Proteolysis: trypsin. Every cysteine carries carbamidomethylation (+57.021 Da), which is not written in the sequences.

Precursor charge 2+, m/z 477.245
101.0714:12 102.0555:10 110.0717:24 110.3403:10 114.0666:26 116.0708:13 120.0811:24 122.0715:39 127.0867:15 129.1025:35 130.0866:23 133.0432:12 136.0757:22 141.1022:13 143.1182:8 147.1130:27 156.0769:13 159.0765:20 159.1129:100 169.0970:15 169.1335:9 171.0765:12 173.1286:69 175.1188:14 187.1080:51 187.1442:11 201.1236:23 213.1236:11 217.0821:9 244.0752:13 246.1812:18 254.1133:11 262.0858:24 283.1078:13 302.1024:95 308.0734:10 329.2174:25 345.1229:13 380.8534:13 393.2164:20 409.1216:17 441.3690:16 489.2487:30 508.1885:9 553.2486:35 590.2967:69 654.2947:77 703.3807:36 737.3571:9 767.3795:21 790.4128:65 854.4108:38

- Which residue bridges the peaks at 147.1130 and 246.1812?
  Taking the difference yields 99.0682, in agreement with valine (V), residue mass 99.0684.

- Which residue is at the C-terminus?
  K (lysine).

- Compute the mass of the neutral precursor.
  From (m/z − 1.00728) × 2 we get 952.475 Da.

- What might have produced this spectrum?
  {"VSITCM(ox)VK": 0.99}

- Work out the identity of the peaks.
  159.1129  a2
654.2947  y5
590.2967  y5-CH4SO
790.4128  y7-CH4SO
187.1080  b2
854.4108  y7
703.3807  y6-CH4SO
129.1025  y1-H2O
553.2486  y4
489.2487  y4-CH4SO
147.1130  y1
329.2174  y3-CH4SO
130.0866  y1-NH3
767.3795  y6
393.2164  y3
246.1812  y2
409.1216  int(TCM(ox))
169.0970  b2-H2O
133.0432  Imm-C(cam)
508.1885  int(TCM(ox)V)